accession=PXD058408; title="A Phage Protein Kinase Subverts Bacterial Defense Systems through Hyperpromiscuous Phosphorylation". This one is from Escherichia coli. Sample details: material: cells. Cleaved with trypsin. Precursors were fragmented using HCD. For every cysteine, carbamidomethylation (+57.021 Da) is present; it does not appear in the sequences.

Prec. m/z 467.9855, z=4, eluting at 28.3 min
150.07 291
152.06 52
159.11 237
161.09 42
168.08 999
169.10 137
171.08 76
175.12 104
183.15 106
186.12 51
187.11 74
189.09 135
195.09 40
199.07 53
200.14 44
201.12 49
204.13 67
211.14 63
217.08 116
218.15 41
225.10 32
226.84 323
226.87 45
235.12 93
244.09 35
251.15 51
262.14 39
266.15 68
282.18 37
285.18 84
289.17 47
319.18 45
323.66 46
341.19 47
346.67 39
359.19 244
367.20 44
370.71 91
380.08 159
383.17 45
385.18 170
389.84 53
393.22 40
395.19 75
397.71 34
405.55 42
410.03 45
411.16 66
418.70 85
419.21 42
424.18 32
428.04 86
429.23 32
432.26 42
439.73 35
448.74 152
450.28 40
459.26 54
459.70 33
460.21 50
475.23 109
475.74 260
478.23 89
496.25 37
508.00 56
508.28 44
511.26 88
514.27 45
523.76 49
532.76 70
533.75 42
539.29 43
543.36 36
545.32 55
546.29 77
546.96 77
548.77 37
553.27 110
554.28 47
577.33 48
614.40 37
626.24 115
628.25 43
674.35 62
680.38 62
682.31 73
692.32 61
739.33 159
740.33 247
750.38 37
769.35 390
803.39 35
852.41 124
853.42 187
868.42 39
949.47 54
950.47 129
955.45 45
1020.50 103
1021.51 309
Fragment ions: 262.14 -> y2 +DK; 359.19 -> y3 +P; 496.25 -> y4 +H; 553.27 -> y5 +G; 682.31 -> y6 +E; 769.35 -> y7 +S; 385.18 -> y7++; 868.42 -> y8 +V; 955.45 -> y9 +S; 478.23 -> y9++; 200.14 -> b2 +AK; 450.28 -> b4 +HL; 393.22 -> b7++ +FTS; 533.75 -> y10-H2O++; 680.38 -> b6-H2O; 341.19 -> b6-NH3++; 448.74 -> b8-H2O++
Candidate sequences: {"AKHLFTSESVSEGHPDK": "confident, 99%"}
Chemical formula: C81H125N23O28 | Backbone bonds with an ion: 11 of 16 | Taxon: Escherichia coli | Observed mass: 1867.913 Da